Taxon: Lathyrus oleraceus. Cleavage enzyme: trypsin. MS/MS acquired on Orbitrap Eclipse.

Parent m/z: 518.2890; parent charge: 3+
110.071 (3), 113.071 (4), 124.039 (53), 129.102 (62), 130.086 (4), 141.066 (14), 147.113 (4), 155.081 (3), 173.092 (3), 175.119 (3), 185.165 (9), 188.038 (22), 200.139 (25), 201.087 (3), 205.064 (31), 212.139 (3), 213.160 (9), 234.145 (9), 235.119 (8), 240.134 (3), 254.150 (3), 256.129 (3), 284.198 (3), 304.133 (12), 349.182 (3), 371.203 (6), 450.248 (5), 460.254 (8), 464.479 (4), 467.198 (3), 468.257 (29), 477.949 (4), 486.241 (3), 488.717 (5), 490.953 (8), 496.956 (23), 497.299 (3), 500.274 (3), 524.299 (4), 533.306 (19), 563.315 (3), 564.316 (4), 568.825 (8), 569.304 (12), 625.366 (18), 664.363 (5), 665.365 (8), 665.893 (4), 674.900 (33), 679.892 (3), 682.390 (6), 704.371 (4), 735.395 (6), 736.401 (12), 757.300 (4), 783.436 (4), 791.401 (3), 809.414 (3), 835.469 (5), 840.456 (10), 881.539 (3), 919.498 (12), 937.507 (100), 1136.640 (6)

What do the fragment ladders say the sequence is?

For precursor m/z 518.2890 and charge 3+: neutral mass 1551.845 Da.

y-ion series, C-terminus onward, starting at 19.018 (water plus a proton):
y1 147.113: +128.095 = K
y2 234.145: +87.032 = S
y3 371.203: +137.058 = H
y4 468.257: +97.054 = P
y5 569.304: +101.047 = T
y6 682.390: +113.086 = L/I
y7 783.436: +101.046 = T
y8 840.456: +57.020 = G
y9 937.507: +97.051 = P
y11 1136.640: +199.133 = maybe A + K; order not shown
From the last y ion up to MH+: 416.21 = an unassigned stretch

b series, read from the N-terminus, starting from a proton (1.007):
b2 205.064: +204.057 = maybe G + M(+15.99); order not shown
b3 304.133: +99.069 = V

The complement of y 1136.640 lies 113.09 from b 304.133: L/I

So far the sequence reads [gap 204.057]VL[gap 199.133]PGTLTPHSK, with masses in place of the unread parts. I and L are not distinguished.

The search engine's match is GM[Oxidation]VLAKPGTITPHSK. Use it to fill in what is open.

204.057 = GM[Oxidation] (calculated 204.057)
199.133 = AK (calculated 199.132)
Peptide mass: 1551.844 Da (calculated).

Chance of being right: 0.99
Assignments:
147.113	y1 +K
234.145	y2 +S
371.203	y3 +H
468.257	y4 +P
569.304	y5 +T
682.390	y6 +I
783.436	y7 +T
840.456	y8 +G
937.507	y9 +P
533.306	y10++ +K
1136.640	y11 +A
568.825	y11++
625.366	y12++ +L
674.900	y13++ +V
205.064	b2 +GM[Oxidation]
304.133	b3 +V
129.102	y1-H2O
130.086	y1-NH3
450.248	y4-H2O
665.365	y6-NH3
919.498	y9-H2O
460.254	y9-H2O++
524.299	y10-H2O++
665.893	y13-H2O++
141.066	b2-CH4SO
240.134	b3-CH4SO
496.956	prec-CH4SO+++
155.081	internal PG
185.165	internal VL-CO
200.139	internal AK
213.160	internal VL
235.119	internal PH
256.129	internal PGT
284.198	internal VLA
110.071	imm. H